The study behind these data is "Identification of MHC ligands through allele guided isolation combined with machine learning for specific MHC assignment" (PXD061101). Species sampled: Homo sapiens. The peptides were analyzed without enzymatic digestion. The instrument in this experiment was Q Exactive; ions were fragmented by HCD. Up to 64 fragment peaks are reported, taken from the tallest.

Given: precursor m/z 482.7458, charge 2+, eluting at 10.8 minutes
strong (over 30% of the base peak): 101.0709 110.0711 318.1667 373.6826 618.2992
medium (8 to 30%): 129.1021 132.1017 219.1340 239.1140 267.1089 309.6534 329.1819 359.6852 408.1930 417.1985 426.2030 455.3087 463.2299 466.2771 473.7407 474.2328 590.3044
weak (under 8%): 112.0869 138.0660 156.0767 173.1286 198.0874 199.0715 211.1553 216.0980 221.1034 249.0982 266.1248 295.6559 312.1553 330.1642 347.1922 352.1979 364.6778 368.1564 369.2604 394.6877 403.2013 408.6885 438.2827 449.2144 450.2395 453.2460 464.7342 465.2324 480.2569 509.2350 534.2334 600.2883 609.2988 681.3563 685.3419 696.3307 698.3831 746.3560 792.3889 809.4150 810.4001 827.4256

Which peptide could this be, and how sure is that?
HETLHQSL
Confidence: 0.99

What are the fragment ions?
immonium Q = 101.0709; immonium H = 110.0711; y1 = 132.1017; internal QS-H2O = 198.0874; internal QS = 216.0980; y2 = 219.1340; a2 = 239.1140; b2-H2O = 249.0982; internal HQ = 266.1248; b2 = 267.1089; b5²⁺ = 309.6534; y3-H2O = 329.1819; y3-NH3 = 330.1642; y3 = 347.1922; internal TLH = 352.1979; b6-H2O²⁺ = 364.6778; b3 = 368.1564; b6²⁺ = 373.6826; b7-H2O²⁺ = 408.1930; b7-NH3²⁺ = 408.6885; b7²⁺ = 417.1985; b4-H2O = 463.2299; precursor-H2O²⁺ = 473.7407; precursor-NH3²⁺ = 474.2328; internal TLHQ = 480.2569; a5 = 590.3044; b5-H2O = 600.2883; b5 = 618.2992; y6-NH3 = 681.3563; y6 = 698.3831; b6 = 746.3560; y7-H2O = 809.4150; y7-NH3 = 810.4001; y7 = 827.4256

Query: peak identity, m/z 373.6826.
It is b6²⁺ at m/z 373.6826: the first 6 residues (HETLHQ), charge 2+.

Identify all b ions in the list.
b2, b3, b5, b6 and b7.

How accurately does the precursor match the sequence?
Expected m/z 482.7460; deviation -0.4 ppm.